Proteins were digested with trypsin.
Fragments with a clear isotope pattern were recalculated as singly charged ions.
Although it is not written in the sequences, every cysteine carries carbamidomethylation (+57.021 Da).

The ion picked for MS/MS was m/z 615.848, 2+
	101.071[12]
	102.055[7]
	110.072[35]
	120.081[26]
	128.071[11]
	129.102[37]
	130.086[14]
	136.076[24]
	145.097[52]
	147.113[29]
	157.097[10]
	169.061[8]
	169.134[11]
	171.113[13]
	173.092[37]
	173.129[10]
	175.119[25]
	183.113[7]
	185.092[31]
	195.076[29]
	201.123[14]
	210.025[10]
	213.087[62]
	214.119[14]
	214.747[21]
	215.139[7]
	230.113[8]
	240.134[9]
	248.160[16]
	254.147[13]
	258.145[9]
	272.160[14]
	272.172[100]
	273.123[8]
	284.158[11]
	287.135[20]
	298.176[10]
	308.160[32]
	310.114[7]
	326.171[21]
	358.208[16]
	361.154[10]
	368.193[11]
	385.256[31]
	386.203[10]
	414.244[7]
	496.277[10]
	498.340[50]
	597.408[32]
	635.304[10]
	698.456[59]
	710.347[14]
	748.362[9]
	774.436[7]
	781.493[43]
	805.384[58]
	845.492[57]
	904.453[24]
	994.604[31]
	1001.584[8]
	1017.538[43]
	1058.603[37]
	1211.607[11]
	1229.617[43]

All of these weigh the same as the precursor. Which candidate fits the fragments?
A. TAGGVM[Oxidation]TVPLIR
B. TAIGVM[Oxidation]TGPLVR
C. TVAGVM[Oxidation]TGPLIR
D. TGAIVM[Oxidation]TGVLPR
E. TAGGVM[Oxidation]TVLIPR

Option E, TAGGVM[Oxidation]TVLIPR.

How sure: 0.99
Peak assignments: y1 at 175.119, y2 at 272.172, y3 at 385.256, y4 at 498.340, y5 at 597.408, y6 at 698.456, y7 at 845.492, y9 at 1001.584, y10 at 1058.603, b2 at 173.092, b3 at 230.113, b4 at 287.135, b5 at 386.203, y7-CH4SO at 781.493, y7-H2O++ at 414.244, y10-CH4SO at 994.604, b5-H2O at 368.193, a2 at 145.097, a5 at 358.208, int(GGV) at 214.119, int(GGVM[Oxidation]) at 361.154